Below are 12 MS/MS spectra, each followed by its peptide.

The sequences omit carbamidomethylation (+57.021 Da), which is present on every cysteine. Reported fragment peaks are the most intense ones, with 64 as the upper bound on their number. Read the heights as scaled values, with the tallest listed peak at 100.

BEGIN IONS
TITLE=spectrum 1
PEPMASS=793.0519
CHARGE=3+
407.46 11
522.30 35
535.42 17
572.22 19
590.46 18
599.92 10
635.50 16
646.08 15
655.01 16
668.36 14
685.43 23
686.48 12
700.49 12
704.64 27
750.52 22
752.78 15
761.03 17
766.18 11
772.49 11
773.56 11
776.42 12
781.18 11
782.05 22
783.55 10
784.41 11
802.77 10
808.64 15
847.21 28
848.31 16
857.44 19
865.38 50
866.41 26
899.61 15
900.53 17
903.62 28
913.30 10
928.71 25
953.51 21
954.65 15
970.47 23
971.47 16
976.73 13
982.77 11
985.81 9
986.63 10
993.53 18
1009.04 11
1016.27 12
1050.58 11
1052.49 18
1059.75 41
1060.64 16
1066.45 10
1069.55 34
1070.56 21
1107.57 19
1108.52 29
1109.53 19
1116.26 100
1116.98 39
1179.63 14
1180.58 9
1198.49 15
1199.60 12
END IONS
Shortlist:
- TNLNEIGDIVEADQDDLDFLK | 99%
PTMs: none
Theoretical neutral mass: 2376.1333 Da
Error: +0.3 ppm
Peak assignments:
m/z 522.30: y4+
m/z 535.42: b10++
m/z 572.22: b5+
m/z 590.46: y10++
m/z 599.92: b11++
m/z 635.50: b12++ or y5+
m/z 655.01: y11++
m/z 668.36: b6-NH3+
m/z 685.43: b6+
m/z 686.48: b6+ 13C
m/z 704.64: y12++
m/z 750.52: y6+
m/z 761.03: y13++
m/z 857.44: b8+
m/z 865.38: y7+
m/z 866.41: y7+ 13C
m/z 903.62: y16++
m/z 928.71: b17++
m/z 953.51: b9-NH3+
m/z 954.65: b9-NH3+ 13C
m/z 970.47: b9+
m/z 971.47: b9+ 13C
m/z 993.53: y8+
m/z 1059.75: b19++
m/z 1069.55: b10+
m/z 1070.56: b10+ 13C
m/z 1108.52: y9+
m/z 1109.53: y9+ 13C
m/z 1116.26: b20++
m/z 1179.63: y10+
m/z 1180.58: y10+ 13C

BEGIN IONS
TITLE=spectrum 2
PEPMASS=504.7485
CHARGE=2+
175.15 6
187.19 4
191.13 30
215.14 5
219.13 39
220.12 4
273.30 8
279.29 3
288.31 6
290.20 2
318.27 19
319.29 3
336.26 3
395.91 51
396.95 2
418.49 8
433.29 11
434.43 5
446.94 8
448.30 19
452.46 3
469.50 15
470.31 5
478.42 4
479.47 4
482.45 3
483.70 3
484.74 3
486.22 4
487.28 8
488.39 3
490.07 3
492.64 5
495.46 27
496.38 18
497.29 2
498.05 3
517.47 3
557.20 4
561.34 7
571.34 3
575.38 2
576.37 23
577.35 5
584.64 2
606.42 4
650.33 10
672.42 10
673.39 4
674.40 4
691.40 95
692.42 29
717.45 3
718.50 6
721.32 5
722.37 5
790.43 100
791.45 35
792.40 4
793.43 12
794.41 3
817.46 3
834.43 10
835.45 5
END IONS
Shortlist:
- AFVDQCLR | 99%
PTMs: only the fixed ones
Theoretical neutral mass: 1007.4859 Da
Error: -3.4 ppm
Peak assignments:
m/z 175.15: y1+
m/z 191.13: a2+
m/z 219.13: b2+
m/z 288.31: y2+
m/z 290.20: a3+
m/z 318.27: b3+
m/z 395.91: y6++
m/z 433.29: b4+
m/z 448.30: y3+
m/z 469.50: y7++
m/z 561.34: b5+
m/z 576.37: y4+
m/z 577.35: y4+ 13C
m/z 691.40: y5+
m/z 692.42: y5+ 13C
m/z 721.32: b6+
m/z 790.43: y6+
m/z 791.45: y6+ 13C
m/z 817.46: b7-NH3+
m/z 834.43: b7+
m/z 835.45: b7+ 13C

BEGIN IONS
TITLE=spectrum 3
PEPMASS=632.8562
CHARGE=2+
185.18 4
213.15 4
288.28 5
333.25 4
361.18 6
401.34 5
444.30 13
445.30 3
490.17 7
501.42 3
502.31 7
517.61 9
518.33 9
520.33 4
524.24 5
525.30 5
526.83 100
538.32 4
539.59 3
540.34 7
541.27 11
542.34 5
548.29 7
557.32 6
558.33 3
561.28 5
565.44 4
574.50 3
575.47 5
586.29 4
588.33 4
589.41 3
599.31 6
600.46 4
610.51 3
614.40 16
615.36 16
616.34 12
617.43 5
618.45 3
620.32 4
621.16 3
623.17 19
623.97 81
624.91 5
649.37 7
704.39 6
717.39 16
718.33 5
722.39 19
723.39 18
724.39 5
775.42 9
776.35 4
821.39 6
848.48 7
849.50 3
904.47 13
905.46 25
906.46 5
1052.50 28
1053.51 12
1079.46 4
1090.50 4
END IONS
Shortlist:
- LVFGMTNTLLR | 99%
PTMs: none
Theoretical neutral mass: 1263.7009 Da
Error: -2.4 ppm
Peak assignments:
m/z 185.18: a2+
m/z 213.15: b2+
m/z 288.28: y2+
m/z 401.34: y3+
m/z 444.30: y8-H2O++
m/z 502.31: y4+
m/z 526.83: y9++
m/z 548.29: b5+
m/z 599.31: y5-NH3+
m/z 616.34: y5+
m/z 617.43: y5+ 13C
m/z 623.97: precursor-H2O++
m/z 649.37: b6+
m/z 717.39: y6+
m/z 718.33: y6+ 13C
m/z 848.48: y7+
m/z 849.50: y7+ 13C
m/z 905.46: y8+
m/z 906.46: y8+ 13C
m/z 1052.50: y9+
m/z 1053.51: y9+ 13C
m/z 1090.50: b10+

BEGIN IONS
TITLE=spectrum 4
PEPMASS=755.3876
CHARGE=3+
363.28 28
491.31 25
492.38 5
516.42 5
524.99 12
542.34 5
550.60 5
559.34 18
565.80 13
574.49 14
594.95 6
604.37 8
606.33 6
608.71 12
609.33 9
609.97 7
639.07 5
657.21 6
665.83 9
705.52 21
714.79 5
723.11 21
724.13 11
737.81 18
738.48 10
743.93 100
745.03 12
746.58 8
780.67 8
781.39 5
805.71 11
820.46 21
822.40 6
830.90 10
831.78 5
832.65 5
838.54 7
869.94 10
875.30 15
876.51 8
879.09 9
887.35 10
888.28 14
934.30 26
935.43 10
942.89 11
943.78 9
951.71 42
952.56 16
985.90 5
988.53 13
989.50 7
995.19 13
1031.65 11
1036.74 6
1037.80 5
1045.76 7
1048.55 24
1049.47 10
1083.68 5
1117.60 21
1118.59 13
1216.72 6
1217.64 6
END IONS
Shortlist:
- KLVNEAGYLEVNNDTLQSTR | 99%
PTMs: none
Theoretical neutral mass: 2263.1444 Da
Error: -1.5 ppm
Peak assignments:
m/z 363.28: y3+
m/z 491.31: y4+
m/z 492.38: y4+ 13C
m/z 524.99: y9++
m/z 559.34: b10++
m/z 574.49: y10++
m/z 604.37: y5+
m/z 639.07: y11++
m/z 665.83: b12++
m/z 705.52: y6+
m/z 723.11: b13++
m/z 780.67: b14++
m/z 805.71: y14++
m/z 820.46: y7+
m/z 830.90: b15++
m/z 887.35: b16++
m/z 951.71: b17++
m/z 988.53: b9+
m/z 989.50: b9+ 13C
m/z 995.19: b18++
m/z 1036.74: b19-H2O++
m/z 1045.76: b19++
m/z 1048.55: y9+
m/z 1049.47: y9+ 13C
m/z 1117.60: b10+
m/z 1118.59: b10+ 13C
m/z 1216.72: b11+

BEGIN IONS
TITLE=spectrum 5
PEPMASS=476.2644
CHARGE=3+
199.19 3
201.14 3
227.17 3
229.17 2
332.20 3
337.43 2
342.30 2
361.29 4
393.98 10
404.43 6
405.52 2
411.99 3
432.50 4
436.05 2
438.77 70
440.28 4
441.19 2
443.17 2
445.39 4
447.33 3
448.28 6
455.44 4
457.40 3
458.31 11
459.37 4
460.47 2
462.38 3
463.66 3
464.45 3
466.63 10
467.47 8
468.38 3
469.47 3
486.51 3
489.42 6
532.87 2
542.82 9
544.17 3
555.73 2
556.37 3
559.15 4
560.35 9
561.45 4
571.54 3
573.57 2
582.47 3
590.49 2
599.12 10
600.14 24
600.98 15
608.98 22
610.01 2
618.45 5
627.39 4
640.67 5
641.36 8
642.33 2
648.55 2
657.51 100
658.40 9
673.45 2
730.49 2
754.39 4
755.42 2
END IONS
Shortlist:
- LPEDADLLDLGKK | 99%
PTMs: none
Theoretical neutral mass: 1425.7715 Da
Error: -0.1 ppm
Peak assignments:
m/z 332.20: y3+
m/z 393.98: y7++
m/z 438.77: y12+++
m/z 445.39: y4+
m/z 560.35: y5+
m/z 561.45: y5+ 13C
m/z 600.14: y11-H2O++
m/z 608.98: y11++
m/z 641.36: b6+
m/z 642.33: b6+ 13C
m/z 657.51: y12++
m/z 673.45: y6+
m/z 754.39: b7+

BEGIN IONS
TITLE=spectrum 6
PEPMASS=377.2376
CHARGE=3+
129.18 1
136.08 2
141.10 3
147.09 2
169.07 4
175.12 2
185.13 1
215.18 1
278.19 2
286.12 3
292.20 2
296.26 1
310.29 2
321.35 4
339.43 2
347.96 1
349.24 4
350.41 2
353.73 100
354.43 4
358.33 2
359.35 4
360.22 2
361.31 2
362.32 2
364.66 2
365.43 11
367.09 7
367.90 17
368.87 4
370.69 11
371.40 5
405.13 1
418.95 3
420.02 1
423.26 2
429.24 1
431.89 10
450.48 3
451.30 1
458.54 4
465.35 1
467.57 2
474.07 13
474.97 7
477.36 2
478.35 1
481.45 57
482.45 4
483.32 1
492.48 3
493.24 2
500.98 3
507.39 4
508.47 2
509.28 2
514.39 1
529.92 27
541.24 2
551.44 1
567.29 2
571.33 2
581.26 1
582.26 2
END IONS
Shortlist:
- APVYKPITLK | 99%
PTMs: none
Theoretical neutral mass: 1128.6907 Da
Error: +0.3 ppm
Peak assignments:
m/z 136.08: Imm-Y
m/z 141.10: a2+
m/z 147.09: y1+
m/z 169.07: b2+
m/z 353.73: y9+++
m/z 361.31: y3+
m/z 431.89: y7++
m/z 474.07: y4+
m/z 481.45: y8++
m/z 492.48: b9++
m/z 529.92: y9++
m/z 571.33: y5+

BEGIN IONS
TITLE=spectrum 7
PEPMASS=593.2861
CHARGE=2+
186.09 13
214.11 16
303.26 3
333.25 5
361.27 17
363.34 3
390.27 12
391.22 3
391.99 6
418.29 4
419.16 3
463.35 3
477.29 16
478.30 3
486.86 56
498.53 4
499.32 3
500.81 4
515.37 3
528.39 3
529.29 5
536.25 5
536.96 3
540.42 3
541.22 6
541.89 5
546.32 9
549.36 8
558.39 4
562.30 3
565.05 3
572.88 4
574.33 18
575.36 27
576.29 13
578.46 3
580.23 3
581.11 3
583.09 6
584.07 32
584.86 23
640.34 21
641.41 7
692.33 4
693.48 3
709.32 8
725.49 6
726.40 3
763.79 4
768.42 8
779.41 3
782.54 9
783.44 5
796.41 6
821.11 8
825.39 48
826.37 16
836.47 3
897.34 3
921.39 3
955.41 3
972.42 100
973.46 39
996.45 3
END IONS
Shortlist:
- NVFGQYSSQR | 99%
PTMs: none
Theoretical neutral mass: 1184.5574 Da
Error: +0.2 ppm
Peak assignments:
m/z 186.09: a2+
m/z 214.11: b2+
m/z 303.26: y2+
m/z 333.25: a3+
m/z 361.27: b3+
m/z 390.27: y3+
m/z 391.22: y3+ 13C
m/z 418.29: b4+
m/z 477.29: y4+
m/z 478.30: y4+ 13C
m/z 486.86: y8++
m/z 528.39: b5-H2O+
m/z 529.29: b5-NH3+
m/z 546.32: b5+
m/z 584.07: precursor-H2O++
m/z 640.34: y5+
m/z 641.41: y5+ 13C
m/z 692.33: b6-NH3+
m/z 709.32: b6+
m/z 768.42: y6+
m/z 779.41: b7-NH3+
m/z 796.41: b7+
m/z 825.39: y7+
m/z 826.37: y7+ 13C
m/z 972.42: y8+
m/z 973.46: y8+ 13C

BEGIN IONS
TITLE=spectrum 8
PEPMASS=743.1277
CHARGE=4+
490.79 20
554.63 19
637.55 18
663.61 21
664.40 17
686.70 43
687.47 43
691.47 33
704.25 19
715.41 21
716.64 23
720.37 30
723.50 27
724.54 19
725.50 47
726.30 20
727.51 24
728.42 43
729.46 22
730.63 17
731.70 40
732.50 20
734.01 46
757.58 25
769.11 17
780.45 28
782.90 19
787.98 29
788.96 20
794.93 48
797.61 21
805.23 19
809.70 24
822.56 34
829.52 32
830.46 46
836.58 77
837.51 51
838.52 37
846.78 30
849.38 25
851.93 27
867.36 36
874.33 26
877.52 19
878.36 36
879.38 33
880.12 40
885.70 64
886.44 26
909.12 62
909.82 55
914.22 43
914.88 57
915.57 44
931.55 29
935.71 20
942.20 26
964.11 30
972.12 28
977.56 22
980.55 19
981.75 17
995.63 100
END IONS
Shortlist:
- HNNLIQFIGACLDFPNVCVLTEVAPK | 90%
PTMs: only the fixed ones
Theoretical neutral mass: 2968.4939 Da
Error: -4.1 ppm
Peak assignments:
m/z 490.79: b8++
m/z 691.47: b12++
m/z 720.37: b6+
m/z 757.58: y7+
m/z 794.93: y14++
m/z 822.56: b14++
m/z 867.36: b7+
m/z 931.55: y16++
m/z 977.56: b17++
m/z 980.55: b8+
m/z 995.63: y18++

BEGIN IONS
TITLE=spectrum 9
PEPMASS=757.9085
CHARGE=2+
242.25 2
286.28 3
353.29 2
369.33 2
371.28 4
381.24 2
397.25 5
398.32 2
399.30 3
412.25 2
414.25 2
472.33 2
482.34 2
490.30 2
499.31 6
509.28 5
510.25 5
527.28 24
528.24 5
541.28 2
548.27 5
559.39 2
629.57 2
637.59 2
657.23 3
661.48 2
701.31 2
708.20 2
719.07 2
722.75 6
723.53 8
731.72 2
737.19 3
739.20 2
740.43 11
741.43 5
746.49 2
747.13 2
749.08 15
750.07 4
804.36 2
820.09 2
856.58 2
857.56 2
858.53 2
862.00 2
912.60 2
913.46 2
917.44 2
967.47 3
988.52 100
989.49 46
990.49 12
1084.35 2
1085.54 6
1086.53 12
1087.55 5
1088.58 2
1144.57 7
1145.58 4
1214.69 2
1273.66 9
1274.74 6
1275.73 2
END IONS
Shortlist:
- LQEGVPETISNLSK | 99%
PTMs: none
Theoretical neutral mass: 1513.7988 Da
Error: +2.4 ppm
Peak assignments:
m/z 242.25: b2+
m/z 371.28: b3+
m/z 499.31: a5+
m/z 509.28: b5-H2O+
m/z 510.25: b5-NH3+
m/z 527.28: b5+
m/z 528.24: b5+ 13C
m/z 548.27: y5+
m/z 749.08: precursor-H2O++
m/z 967.47: b9+
m/z 988.52: y9+
m/z 989.49: y9+ 13C
m/z 1144.57: y11+
m/z 1145.58: y11+ 13C
m/z 1273.66: y12+
m/z 1274.74: y12+ 13C

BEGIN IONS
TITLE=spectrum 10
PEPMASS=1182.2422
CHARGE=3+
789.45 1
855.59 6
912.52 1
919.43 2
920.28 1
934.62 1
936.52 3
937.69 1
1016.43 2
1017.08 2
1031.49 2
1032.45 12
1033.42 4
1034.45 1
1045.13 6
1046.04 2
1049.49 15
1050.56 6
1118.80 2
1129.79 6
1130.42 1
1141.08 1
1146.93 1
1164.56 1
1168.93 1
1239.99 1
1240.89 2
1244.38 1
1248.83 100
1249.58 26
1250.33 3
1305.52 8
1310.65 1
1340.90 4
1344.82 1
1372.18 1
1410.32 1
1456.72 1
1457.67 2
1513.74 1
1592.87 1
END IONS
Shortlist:
- FIDNEFVAIPYFGPPQPGINDNEENSPSLPVK | 90%
PTMs: none
Theoretical neutral mass: 3543.7198 Da
Error: -4.2 ppm
Peak assignments:
m/z 855.59: y16++
m/z 936.52: b8+
m/z 937.69: b8+ 13C
m/z 1032.45: b9-NH3+
m/z 1033.42: b9-NH3+ 13C
m/z 1045.13: y20++
m/z 1049.49: b9+
m/z 1050.56: b9+ 13C
m/z 1118.80: y21++
m/z 1129.79: b10-NH3+
m/z 1248.83: y23++
m/z 1305.52: y24++
m/z 1340.90: y25++

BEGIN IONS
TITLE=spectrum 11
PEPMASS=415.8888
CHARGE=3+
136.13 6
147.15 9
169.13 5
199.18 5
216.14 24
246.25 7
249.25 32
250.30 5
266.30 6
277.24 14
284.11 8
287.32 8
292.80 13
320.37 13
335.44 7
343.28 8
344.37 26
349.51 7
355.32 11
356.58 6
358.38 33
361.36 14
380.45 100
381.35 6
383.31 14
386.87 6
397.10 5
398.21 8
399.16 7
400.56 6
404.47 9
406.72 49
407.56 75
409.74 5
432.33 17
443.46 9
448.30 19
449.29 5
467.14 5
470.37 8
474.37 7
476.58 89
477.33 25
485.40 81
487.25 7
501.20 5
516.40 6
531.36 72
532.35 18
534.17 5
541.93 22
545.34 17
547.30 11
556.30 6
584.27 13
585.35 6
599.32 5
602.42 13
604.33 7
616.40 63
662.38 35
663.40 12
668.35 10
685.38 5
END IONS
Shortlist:
- NKDEPMGITLK | 99%
PTMs: none
Theoretical neutral mass: 1244.6435 Da
Error: +0.9 ppm
Peak assignments:
m/z 147.15: y1+
m/z 266.30: y5++
m/z 292.80: b5++
m/z 343.28: y3-H2O+
m/z 358.38: b6++
m/z 361.36: y3+
m/z 380.45: y7++
m/z 386.87: b7++
m/z 443.46: b8++
m/z 474.37: y4+
m/z 487.25: b4+
m/z 531.36: y5+
m/z 532.35: y5+ 13C
m/z 584.27: b5+
m/z 585.35: b5+ 13C
m/z 662.38: y6+
m/z 663.40: y6+ 13C

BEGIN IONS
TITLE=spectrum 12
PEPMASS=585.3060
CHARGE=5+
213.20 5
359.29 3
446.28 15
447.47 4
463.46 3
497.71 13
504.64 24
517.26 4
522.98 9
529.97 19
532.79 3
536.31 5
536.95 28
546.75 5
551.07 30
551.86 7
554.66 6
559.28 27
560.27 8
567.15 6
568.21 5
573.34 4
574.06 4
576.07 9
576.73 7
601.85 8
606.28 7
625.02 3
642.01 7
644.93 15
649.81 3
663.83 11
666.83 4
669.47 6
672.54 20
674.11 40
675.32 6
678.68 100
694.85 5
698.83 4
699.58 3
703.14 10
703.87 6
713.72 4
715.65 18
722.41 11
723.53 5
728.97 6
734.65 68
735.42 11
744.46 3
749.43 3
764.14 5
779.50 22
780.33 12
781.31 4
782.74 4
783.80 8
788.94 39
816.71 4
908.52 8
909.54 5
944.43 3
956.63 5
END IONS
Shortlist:
- LVDVGDRYDNHPLHIAAQEGYLSIVK | 99%
PTMs: none
Theoretical neutral mass: 2921.5036 Da
Error: -3.4 ppm
Peak assignments:
m/z 213.20: b2+
m/z 359.29: y3+
m/z 446.28: y4+
m/z 447.47: y4+ 13C
m/z 517.26: b9++
m/z 559.28: y5+
m/z 560.27: y5+ 13C
m/z 672.54: b18+++
m/z 715.65: b19+++
m/z 722.41: y6+
m/z 723.53: y6+ 13C
m/z 734.65: b20+++
m/z 779.50: y7+
m/z 780.33: y7+ 13C
m/z 788.94: b21+++
m/z 908.52: y8+
m/z 909.54: y8+ 13C

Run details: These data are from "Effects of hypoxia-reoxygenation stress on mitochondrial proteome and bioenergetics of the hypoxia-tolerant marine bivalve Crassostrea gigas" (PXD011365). The sample originates from Magallana gigas. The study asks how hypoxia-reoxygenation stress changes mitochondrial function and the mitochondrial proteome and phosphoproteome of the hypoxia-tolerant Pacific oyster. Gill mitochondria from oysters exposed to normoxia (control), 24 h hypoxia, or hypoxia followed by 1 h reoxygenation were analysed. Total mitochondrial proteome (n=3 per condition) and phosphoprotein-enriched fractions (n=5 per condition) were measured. Proteolysis: trypsin. Low-resolution MS/MS; allow 0.5 m/z on fragment masses.